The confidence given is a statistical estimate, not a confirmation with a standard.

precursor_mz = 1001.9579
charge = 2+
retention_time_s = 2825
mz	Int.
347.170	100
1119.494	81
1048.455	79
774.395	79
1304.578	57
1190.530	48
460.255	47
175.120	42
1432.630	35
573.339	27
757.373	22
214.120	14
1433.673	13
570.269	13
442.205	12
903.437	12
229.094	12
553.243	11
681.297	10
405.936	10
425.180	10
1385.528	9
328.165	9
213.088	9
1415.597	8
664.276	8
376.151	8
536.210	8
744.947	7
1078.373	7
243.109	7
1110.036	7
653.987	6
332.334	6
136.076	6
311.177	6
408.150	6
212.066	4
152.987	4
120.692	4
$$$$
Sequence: VNNNQQN(deam)AAC(cam)EWLLGDR (moderate, 70%); alternatively VNNNQQ(deam)NAAC(cam)EWLLGDR (very low, 30%)
The site of the modification is ambiguous.
Source protein: Ubiquitin-associated domain-containing protein 1 (UBAC1, Q9BSL1)
Species: Homo sapiens
Labelled peaks under the best match:
m/z 175.120: y1
m/z 214.120: b2
m/z 328.165: b3
m/z 347.170: y3
m/z 425.180: b4-NH3
m/z 442.205: b4
m/z 460.255: y4
m/z 553.243: b5-NH3
m/z 570.269: b5
m/z 573.339: y5
m/z 681.297: b6-NH3
m/z 1433.673: y12

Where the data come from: The biological material was derived from Homo sapiens. Cleavage enzyme: trypsin. The data were collected using HCD fragmentation.